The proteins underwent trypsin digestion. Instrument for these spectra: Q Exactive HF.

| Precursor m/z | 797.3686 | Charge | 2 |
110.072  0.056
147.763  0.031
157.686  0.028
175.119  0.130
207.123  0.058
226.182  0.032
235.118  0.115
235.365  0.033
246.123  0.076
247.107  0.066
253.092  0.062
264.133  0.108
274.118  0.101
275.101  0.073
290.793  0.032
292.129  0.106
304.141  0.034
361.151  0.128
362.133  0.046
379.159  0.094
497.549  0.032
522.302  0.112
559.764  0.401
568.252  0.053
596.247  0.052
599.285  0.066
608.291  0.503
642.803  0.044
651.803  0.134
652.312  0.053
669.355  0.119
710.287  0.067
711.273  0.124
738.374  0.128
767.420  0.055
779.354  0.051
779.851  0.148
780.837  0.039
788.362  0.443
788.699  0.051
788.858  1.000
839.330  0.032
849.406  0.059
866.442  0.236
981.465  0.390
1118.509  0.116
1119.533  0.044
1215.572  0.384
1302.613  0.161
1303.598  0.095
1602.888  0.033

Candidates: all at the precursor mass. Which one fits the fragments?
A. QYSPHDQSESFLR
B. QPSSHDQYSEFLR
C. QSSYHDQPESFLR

A; QYSPHDQSESFLR.

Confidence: very strong
Fragment assignments:
ion	m/z
y(1)	175.119
y(4)	522.302
y(6)	738.374
y(7)	866.442
y(8)	981.465
y(9)	1118.509
y(9)^2	559.764
y(10)	1215.572
y(10)^2	608.291
y(11)	1302.613
y(11)^2	651.803
b(2)	292.129
b(3)	379.159
y(7)-NH3	849.406
y(10)-H2O^2	599.285
y(11)-H2O^2	642.803
b(2)-H2O	274.118
b(2)-NH3	275.101
b(3)-H2O	361.151
b(3)-NH3	362.133
b(5)-NH3	596.247
b(6)-H2O	710.287
b(6)-NH3	711.273
b(7)-NH3	839.330
a(2)	264.133
p-H2O^2	788.362
p-NH3^2	788.858
int PH-CO	207.123
int PH	235.118
int HD	253.092
imm. H	110.072